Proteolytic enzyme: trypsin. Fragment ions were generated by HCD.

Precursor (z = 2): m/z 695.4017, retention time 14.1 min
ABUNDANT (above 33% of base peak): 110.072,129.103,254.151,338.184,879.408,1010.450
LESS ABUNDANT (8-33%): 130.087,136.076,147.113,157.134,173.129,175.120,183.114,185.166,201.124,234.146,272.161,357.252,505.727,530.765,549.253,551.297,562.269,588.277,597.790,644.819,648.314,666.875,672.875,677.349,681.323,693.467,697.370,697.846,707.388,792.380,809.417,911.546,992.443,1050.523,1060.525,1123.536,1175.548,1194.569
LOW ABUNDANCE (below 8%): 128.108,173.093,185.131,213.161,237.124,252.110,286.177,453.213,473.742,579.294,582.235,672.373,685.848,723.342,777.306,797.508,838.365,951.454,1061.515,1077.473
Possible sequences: {"ILDHNAQKPVVR": "likely"}
Fragment ions:
175.120 → y(1)
797.508 → y(7)
911.546 → y(8)
110.072 → imm H